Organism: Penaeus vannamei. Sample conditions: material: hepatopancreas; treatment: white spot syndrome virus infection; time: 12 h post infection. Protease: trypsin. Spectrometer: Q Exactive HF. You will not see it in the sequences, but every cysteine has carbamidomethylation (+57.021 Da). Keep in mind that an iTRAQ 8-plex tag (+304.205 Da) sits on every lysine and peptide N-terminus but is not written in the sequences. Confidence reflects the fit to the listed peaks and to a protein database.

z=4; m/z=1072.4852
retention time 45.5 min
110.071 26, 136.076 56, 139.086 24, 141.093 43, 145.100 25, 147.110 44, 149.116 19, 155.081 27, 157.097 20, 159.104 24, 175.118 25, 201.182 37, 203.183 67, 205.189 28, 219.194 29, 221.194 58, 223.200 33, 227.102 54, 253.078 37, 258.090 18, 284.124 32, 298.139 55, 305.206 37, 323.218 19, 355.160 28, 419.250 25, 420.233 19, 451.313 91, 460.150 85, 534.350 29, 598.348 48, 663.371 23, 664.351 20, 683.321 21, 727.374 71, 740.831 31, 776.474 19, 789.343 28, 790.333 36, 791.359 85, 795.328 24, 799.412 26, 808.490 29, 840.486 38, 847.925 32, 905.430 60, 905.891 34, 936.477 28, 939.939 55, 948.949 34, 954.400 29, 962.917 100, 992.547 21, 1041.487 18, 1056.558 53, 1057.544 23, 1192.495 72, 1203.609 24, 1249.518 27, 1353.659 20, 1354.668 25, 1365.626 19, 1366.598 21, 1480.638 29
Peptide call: NWGHHWNENGASDNPCSDIYAGPEAFSEIEM(+15.99)K - 90%
Precursor error: -4.7 ppm | Explained intensity: 22% | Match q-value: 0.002 | Observed mass: 4285.912 Da
Fragment annotation:
m/z 451.313: y1+
m/z 598.348: y2+
m/z 840.486: y4+
m/z 1056.558: y6+
m/z 1203.609: y7+
m/z 419.250: b1+
m/z 799.412: b4+
m/z 936.477: b5+
m/z 1365.626: b8+
m/z 683.321: b8++
m/z 534.350: y2-CH4SO+
m/z 776.474: y4-CH4SO+
m/z 992.547: y6-CH4SO+
m/z 110.071: H immonium
m/z 136.076: Y immonium